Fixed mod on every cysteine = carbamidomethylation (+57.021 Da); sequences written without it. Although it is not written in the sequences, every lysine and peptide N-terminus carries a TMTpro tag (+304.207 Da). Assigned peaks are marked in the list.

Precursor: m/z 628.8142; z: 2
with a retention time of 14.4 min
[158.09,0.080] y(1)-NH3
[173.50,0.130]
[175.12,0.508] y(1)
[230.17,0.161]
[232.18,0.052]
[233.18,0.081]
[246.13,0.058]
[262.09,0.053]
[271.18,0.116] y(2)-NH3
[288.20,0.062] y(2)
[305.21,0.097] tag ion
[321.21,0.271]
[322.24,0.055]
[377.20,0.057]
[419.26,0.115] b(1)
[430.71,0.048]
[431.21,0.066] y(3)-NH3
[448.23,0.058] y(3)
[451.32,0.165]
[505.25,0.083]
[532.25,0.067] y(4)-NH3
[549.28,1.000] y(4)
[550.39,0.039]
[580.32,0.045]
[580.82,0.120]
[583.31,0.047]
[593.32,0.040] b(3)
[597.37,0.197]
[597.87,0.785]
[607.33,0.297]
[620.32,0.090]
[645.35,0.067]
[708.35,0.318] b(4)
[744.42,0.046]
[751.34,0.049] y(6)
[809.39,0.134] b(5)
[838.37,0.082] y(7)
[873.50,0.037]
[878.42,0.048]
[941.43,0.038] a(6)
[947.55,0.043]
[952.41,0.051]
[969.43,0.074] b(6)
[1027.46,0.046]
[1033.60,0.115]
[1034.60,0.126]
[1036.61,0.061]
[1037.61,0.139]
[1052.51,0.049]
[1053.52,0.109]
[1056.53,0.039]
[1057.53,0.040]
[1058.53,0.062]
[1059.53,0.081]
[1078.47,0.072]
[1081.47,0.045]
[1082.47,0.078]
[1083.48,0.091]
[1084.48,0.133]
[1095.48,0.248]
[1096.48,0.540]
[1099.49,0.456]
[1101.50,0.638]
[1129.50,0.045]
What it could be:
1. NSSDTCLR [secure]
PTMs: only the fixed ones
Mass error: -1.0 ppm
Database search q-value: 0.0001
Protein: TBC domain-containing protein (Tbc1d22b, A6JJV3)
Location: 139-146
Neutral mass: 1255.614 Da

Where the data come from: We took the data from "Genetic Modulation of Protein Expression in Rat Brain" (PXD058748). The sample material stems from Rattus norvegicus. Whole brain lysed in urea, Lys-C and trypsin digestion, 11-plex or 16-plex TMT labelling, offline basic reversed-phase fractionation, acidic LC-MS/MS on Orbitrap Fusion. Experimental condition: material: whole brain. enzyme=trypsin. Which instrument and fragmentation? Orbitrap Fusion and HCD.